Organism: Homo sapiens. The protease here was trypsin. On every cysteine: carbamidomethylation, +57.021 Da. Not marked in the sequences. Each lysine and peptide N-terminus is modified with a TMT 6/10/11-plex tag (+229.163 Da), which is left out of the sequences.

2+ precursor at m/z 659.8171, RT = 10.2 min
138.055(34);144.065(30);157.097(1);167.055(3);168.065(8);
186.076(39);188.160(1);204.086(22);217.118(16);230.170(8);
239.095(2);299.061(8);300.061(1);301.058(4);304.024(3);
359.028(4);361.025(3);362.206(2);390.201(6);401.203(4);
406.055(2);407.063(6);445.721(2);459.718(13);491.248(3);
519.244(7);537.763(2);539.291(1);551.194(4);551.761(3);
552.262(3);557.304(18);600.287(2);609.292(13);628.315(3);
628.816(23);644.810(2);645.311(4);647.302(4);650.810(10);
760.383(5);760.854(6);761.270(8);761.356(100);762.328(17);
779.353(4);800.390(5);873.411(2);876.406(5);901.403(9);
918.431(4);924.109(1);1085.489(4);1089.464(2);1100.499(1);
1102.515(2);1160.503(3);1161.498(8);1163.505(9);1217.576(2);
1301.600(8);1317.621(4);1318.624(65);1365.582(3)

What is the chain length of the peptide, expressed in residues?
Residues: 9.

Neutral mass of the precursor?
1317.620 Da, the result of (m/z minus 1.00728) times 2.

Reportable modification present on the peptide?
No.

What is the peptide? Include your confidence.
CEQDRPSPT
Confidence: confident
Lower-ranked matches: none close

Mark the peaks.
- 217.118: y2
- 230.170: whole tag
- 362.206: a1
- 390.201: b1
- 401.203: y4
- 459.718: b5(2+)
- 491.248: a2
- 519.244: b2
- 539.291: y5-H2O
- 551.761: b7(2+)
- 552.262: b7(2+) iso1
- 557.304: y5
- 600.287: b8(2+)
- 647.302: b3
- 650.810: parent-H2O(2+)
- 762.328: b4
- 800.390: y7
- 901.403: b5-NH3
- 918.431: b5
- 1085.489: b7-NH3
- 1102.515: b7
- 1318.624: parent

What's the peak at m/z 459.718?
m/z 459.718 is identified as b5(2+), representing the first 5 residues (CEQDR), charge 2+.

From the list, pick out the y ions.
y2, y4, y5 and y7.